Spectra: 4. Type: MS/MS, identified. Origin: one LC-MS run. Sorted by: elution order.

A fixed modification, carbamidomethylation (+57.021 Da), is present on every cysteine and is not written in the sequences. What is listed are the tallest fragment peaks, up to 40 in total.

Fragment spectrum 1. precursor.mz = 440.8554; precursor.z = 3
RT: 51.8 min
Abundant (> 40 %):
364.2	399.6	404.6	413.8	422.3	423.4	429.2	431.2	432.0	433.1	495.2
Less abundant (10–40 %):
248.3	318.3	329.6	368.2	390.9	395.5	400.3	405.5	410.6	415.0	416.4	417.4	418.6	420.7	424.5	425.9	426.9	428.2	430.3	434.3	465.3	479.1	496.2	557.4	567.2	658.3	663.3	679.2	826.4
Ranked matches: {"FGHSSFYMGCK": "90%"}
Explained intensity: 35%
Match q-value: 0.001
Protein: UPF0303 protein YBR137W (YBR137W, P38276)
Assigned peaks: [(495.2, "y4"), (364.2, "y3"), (429.2, "b4"), (413.8, "b7²⁺"), (329.6, "y5²⁺"), (658.3, "y5"), (663.3, "b6"), (496.2, "y4 isotope"), (479.1, "b8²⁺"), (826.4, "b7"), (248.3, "y4²⁺")]

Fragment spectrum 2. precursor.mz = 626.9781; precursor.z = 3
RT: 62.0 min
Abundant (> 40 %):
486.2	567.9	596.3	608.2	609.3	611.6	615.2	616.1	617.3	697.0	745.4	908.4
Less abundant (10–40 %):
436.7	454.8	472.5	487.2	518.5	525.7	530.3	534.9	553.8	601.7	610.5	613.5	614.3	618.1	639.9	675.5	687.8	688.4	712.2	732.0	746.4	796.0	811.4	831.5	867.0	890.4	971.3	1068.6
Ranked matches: {"YSHVPQVCYGSALQAAK": "99%"}
Explained intensity: 60%
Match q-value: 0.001
Protein: SED5-binding protein 3 (SFB3, P38810)
Assigned peaks: [(745.4, "y8"), (567.9, "b9²⁺"), (486.2, "b8²⁺"), (697.0, "y13²⁺"), (908.4, "y9"), (596.3, "b10²⁺"), (688.4, "y7"), (675.5, "b12²⁺"), (534.9, "y10²⁺"), (867.0, "b16²⁺"), (811.4, "b7"), (530.3, "y5"), (796.0, "b14²⁺"), (525.7, "y10-H2O²⁺"), (971.3, "b8"), (732.0, "b13²⁺"), (712.2, "b6"), (639.9, "b11²⁺"), (687.8, "y13-H2O²⁺"), (831.5, "b15²⁺"), (1068.6, "y10"), (454.8, "y9²⁺")]

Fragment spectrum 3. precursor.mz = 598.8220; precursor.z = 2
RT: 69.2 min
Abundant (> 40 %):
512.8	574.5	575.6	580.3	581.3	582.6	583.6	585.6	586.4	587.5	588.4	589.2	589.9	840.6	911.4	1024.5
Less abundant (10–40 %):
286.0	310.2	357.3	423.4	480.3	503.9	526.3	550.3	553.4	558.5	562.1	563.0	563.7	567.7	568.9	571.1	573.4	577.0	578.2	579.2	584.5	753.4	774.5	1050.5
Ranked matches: {"TALASCIGLYK": "99%"}
Explained intensity: 32%
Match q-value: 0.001
Protein: Uncharacterized protein YGL159W (YGL159W, P53110)
Assigned peaks: [(840.6, "y7"), (589.9, "p-H2O²⁺"), (911.4, "y8"), (512.8, "y9²⁺"), (1024.5, "y9"), (753.4, "y6"), (423.4, "y3"), (480.3, "y4"), (1050.5, "b10"), (286.0, "b3"), (310.2, "y2"), (357.3, "b4"), (774.5, "b8")]

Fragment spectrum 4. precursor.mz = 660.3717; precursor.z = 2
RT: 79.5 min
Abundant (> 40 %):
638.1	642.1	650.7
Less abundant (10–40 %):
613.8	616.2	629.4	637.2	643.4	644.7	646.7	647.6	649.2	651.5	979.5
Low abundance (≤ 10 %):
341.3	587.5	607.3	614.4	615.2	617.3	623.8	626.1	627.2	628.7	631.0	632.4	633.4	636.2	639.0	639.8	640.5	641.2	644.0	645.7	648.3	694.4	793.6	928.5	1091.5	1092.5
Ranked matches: {"NLISVVNTGQFK": "90%"}
Explained intensity: 6%
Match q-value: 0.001
Protein: Conserved oligomeric Golgi complex subunit 4 (COG4, Q06096)
Assigned peaks: [(979.5, "y9"), (793.6, "y7"), (1092.5, "y10"), (341.3, "b3"), (694.4, "y6")]

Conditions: Sampled organism(s): Saccharomyces cerevisiae. The sample: material: daughter cells; treatment: alpha-factor synchronization; time: one cell cycle after G1 release; fraction: fraction 21. Digested with trypsin. The peptides were measured on LTQ Orbitrap. Fragments were measured at unit resolution, so match them within 0.5 m/z.